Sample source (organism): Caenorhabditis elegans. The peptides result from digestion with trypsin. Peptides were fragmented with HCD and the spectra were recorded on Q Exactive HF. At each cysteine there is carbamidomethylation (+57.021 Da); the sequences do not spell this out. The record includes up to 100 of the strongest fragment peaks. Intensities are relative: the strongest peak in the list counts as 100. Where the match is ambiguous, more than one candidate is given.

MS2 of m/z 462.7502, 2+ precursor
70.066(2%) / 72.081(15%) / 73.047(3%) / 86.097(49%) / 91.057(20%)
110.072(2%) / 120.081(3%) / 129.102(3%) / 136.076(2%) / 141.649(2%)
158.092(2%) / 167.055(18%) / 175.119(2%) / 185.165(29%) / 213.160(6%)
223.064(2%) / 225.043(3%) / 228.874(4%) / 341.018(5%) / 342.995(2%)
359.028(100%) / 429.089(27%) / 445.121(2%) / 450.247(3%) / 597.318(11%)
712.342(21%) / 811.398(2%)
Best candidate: LVDFGFAR
Match confidence: firm, 99%
Formula: C44H65N11O11 | Precursor error: -0.7 ppm | Cleavages seen: 4 of 7 | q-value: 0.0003 | Source protein: Putative ribosomal protein S6 kinase alpha-2 (rskn-2, Q18846) | Order not fixed by the main ion series: L1-V2, G5-A7
Peak identities:
- 72.081: V immonium
- 86.097: L/I immonium
- 120.081: F immonium
- 158.092: y1-NH3
- 175.119: y1
- 185.165: a2
- 213.160: b2
- 450.247: y4
- 597.318: y5
- 712.342: y6